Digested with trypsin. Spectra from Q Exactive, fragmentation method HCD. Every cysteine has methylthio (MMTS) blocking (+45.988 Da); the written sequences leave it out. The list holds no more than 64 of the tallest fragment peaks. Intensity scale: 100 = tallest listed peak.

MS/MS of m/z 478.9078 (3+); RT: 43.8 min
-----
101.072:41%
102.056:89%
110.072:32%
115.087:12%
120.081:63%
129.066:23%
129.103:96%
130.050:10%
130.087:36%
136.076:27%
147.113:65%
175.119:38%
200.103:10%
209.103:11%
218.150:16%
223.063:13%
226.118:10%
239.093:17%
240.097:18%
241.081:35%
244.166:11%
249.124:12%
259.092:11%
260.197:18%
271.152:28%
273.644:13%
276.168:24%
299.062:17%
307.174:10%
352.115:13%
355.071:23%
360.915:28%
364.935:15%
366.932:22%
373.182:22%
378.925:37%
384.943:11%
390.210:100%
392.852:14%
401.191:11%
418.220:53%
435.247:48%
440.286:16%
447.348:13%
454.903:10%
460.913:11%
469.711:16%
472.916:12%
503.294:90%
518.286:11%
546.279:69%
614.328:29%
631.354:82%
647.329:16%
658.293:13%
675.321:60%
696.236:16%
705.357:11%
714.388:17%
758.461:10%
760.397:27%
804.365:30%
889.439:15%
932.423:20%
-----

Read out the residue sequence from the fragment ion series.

The precursor ion (m/z 478.9078, charge 3+) has a neutral mass of 1433.702 Da.

The y ions, taken from the C-terminus, build up from water plus a proton (19.018):
y1 175.119: +156.101 = R
y2 276.168: +101.049 = T
y3 390.210: +114.042 = N
y4 503.294: +113.084 = L/I
y5 631.354: +128.060 = Q
y6 760.397: +129.043 = E
y7 889.439: +129.042 = E
Last y ion to whole peptide (MH+): 545.27 = residues not identified by this step

b ladder (N-terminus first), start = proton (1.007):
b2 271.152: +270.145 = perhaps N + R (order unknown)
b3 418.220: +147.068 = F
b4 546.279: +128.059 = Q
b5 675.321: +129.042 = E
b6 804.365: +129.044 = E
b7 932.423: +128.058 = Q

Sequence with mass gaps: [270.145]FQEEQLNTR. Any L could be I.

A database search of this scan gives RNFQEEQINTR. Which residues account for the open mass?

Gap 270.145 -> RN (270.144)
Total: 1433.701 Da calculated, 1433.702 Da from the precursor.

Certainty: 99%
Fragment matches:
101.072	immonium Q
102.056	immonium E
120.081	immonium F
175.119	y1
241.081	internal EE-H2O
259.092	internal EE
271.152	b2
273.644	b4++
276.168	y2
307.174	y5-H2O++
373.182	y3-NH3
390.210	y3
401.191	b3-NH3
418.220	b3
503.294	y4
518.286	a4
546.279	b4
614.328	y5-NH3
631.354	y5
647.329	a5
658.293	b5-NH3
675.321	b5
760.397	y6
804.365	b6
889.439	y7
932.423	b7